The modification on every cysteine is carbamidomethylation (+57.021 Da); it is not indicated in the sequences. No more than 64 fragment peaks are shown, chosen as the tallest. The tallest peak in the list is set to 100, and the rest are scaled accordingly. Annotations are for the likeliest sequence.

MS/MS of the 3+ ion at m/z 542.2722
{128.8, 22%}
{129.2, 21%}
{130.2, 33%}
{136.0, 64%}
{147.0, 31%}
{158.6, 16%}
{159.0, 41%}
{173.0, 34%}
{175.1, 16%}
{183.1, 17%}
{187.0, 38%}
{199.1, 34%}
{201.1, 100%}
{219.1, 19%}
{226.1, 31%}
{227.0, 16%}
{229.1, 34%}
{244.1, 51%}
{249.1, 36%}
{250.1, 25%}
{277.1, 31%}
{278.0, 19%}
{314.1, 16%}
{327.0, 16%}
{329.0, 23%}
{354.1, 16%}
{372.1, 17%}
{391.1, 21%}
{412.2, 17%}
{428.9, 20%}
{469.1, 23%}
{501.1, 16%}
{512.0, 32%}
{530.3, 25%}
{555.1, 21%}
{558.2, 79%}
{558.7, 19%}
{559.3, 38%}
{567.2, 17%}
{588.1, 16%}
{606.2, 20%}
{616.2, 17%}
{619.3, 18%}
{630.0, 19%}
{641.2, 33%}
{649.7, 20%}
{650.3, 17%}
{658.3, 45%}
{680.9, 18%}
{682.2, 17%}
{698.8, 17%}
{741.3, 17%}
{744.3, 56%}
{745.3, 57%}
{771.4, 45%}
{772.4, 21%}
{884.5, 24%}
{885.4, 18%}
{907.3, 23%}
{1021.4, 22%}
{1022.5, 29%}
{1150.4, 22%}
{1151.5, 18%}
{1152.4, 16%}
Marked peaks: y1 +K at 147.0, y2 +P at 244.1, y3 +K at 372.1, y4 +E at 501.1, y5 +G at 558.2, y6 +W at 744.3, y6+++ at 249.1, y7 +Y at 907.3, y8 +N at 1021.4, y9 +E at 1150.4, y10++ +F at 649.7, y11++ +V at 698.8, b2 +LD at 229.1, y2-H2O at 226.1, b11-H2O++ at 682.2, a2 at 201.1, Imm-Y at 136.0, Imm-W at 159.0, y9 M+1 at 1151.5
What it could be:
#1 LDVFENYWGEKPK: 99%
Modified residues: none; Cleavages seen: 11 of 12; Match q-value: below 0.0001; Protein match: Extracellular solute-binding protein, family 5 (Tery_3355, Q10Z67); Location: 226-238; Protein's organism: Trichodesmium erythraeum; Order taken from the database: L1-D2

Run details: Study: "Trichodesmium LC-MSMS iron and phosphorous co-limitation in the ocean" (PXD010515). Species sampled: Trichodesmium erythraeum IMS101. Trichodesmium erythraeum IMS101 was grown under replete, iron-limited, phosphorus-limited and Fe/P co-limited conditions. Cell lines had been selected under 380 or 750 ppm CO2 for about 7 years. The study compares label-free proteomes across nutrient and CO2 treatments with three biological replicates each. Experimental condition: strain: IMS101. Protease for the digest: trypsin. The measurements were made on Orbitrap Fusion. Fragments were measured at unit resolution, so match them within 0.5 m/z.